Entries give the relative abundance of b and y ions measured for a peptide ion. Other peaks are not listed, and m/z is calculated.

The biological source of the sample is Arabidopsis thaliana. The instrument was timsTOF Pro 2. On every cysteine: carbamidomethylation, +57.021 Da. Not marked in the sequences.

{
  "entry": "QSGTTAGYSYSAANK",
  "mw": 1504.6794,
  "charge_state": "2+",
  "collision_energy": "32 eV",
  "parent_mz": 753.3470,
  "peaks": [[332.19, 60, "y3"], [374.17, 82, "b4"], [475.21, 100, "b5"], [490.26, 59, "y5"], [603.27, 50, "b7"], [653.33, 16, "y6"], [740.36, 52, "y7"], [766.34, 56, "b8"], [903.42, 35, "y8"], [960.44, 61, "y9"], [1031.48, 49, "y10"], [1132.53, 46, "y11"]]
}

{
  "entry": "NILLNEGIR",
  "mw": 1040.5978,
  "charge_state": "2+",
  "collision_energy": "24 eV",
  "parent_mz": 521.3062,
  "peaks": [[228.13, 38, "b2"], [341.22, 31, "b3"], [345.22, 35, "y3"], [454.30, 38, "b4"], [474.27, 31, "y4"], [588.31, 56, "y5"], [697.39, 32, "b6"], [701.39, 72, "y6"], [754.41, 23, "b7"], [814.48, 100, "y7"], [927.56, 12, "y8"]]
}

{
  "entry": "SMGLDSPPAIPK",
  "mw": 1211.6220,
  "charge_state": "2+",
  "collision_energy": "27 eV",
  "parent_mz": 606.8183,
  "peaks": [[389.19, 28, "b4"], [428.29, 65, "y4"], [504.21, 65, "b5"], [622.39, 100, "y6"], [709.42, 69, "y7"], [824.45, 69, "y8"], [856.39, 77, "b9"], [937.54, 68, "y9"], [994.56, 74, "y10"]]
}

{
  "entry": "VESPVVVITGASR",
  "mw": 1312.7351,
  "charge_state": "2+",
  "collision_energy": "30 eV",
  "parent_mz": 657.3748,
  "peaks": [[413.20, 65, "b4"], [491.26, 37, "y5"], [604.34, 100, "y6"], [611.34, 47, "b6"], [703.41, 54, "y7"], [710.41, 41, "b7"], [802.48, 83, "y8"], [901.55, 64, "y9"], [998.60, 71, "y10"], [1085.63, 40, "y11"]]
}

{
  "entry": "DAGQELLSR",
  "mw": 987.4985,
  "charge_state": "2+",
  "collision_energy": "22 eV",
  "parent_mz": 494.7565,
  "peaks": [[262.15, 72, "y2"], [375.24, 52, "y3"], [488.32, 100, "y4"], [614.28, 76, "b6"], [617.36, 96, "y5"], [802.44, 83, "y7"], [873.48, 63, "y8"]]
}

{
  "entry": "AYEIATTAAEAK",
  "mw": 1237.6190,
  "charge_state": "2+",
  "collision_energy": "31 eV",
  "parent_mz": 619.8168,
  "peaks": [[364.15, 37, "b3"], [418.23, 100, "y4"], [590.31, 47, "y6"], [691.36, 42, "y7"], [762.40, 77, "y8"], [875.48, 76, "y9"], [1004.53, 88, "y10"]]
}

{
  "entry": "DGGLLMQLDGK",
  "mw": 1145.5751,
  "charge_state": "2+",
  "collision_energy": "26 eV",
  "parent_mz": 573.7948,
  "peaks": [[230.08, 91, "b3"], [319.16, 64, "y3"], [343.16, 71, "b4"], [432.25, 64, "y4"], [456.25, 100, "b5"], [560.30, 99, "y5"], [691.34, 92, "y6"], [804.43, 39, "y7"], [828.43, 53, "b8"], [917.51, 76, "y8"]]
}

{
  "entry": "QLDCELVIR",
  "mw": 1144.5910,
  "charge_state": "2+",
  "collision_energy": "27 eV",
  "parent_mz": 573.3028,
  "peaks": [[288.20, 46, "y2"], [387.27, 44, "y3"], [500.36, 38, "y4"], [629.40, 100, "y5"], [789.43, 24, "y6"], [904.46, 29, "y7"], [1017.54, 26, "y8"]]
}

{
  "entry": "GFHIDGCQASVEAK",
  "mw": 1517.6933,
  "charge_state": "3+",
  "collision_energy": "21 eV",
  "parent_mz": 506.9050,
  "peaks": [[342.16, 68, "b3"], [347.19, 34, "y3"], [446.26, 94, "y4"], [533.29, 86, "y5"], [570.27, 99, "b5"], [604.33, 66, "y6"], [627.29, 76, "b6"], [732.39, 100, "y7"], [787.32, 61, "b7"], [915.38, 55, "b8"]]
}

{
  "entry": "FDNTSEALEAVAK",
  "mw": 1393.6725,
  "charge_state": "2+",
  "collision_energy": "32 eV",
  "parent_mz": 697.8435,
  "peaks": [[218.15, 100, "y2"], [377.15, 56, "b3"], [388.26, 22, "y4"], [478.19, 7, "b4"], [517.30, 43, "y5"], [565.23, 74, "b5"], [630.38, 68, "y6"], [701.42, 70, "y7"], [765.30, 49, "b7"], [830.46, 56, "y8"], [917.49, 69, "y9"], [1018.54, 30, "y10"], [1078.47, 24, "b10"], [1132.58, 17, "y11"]]
}

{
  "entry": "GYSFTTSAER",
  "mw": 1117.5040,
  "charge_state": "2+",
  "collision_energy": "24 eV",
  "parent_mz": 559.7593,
  "peaks": [[462.23, 85, "y4"], [556.24, 61, "b5"], [563.28, 66, "y5"], [664.33, 100, "y6"], [811.39, 18, "y7"], [898.43, 65, "y8"]]
}

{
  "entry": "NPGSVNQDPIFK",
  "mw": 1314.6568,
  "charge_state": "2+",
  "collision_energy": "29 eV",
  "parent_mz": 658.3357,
  "peaks": [[294.18, 55, "y2"], [356.16, 65, "b4"], [407.27, 77, "y3"], [455.22, 48, "b5"], [504.32, 100, "y4"], [619.34, 41, "y5"], [697.33, 85, "b7"], [747.40, 67, "y6"], [812.35, 84, "b8"], [861.45, 85, "y7"], [1022.49, 38, "b10"], [1047.55, 35, "y9"], [1104.57, 49, "y10"], [1169.56, 49, "b11"]]
}

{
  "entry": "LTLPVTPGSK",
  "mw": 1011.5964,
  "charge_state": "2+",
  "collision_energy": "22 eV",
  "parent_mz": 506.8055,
  "peaks": [[388.22, 77, "y4"], [489.27, 100, "y5"], [685.39, 91, "y7"], [798.47, 28, "y8"], [899.52, 50, "y9"]]
}

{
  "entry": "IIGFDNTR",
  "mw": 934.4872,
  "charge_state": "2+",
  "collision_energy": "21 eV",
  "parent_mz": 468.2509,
  "peaks": [[284.20, 7, "b3"], [390.21, 6, "y3"], [505.24, 8, "y4"], [652.30, 11, "y5"], [709.33, 100, "y6"], [822.41, 14, "y7"]]
}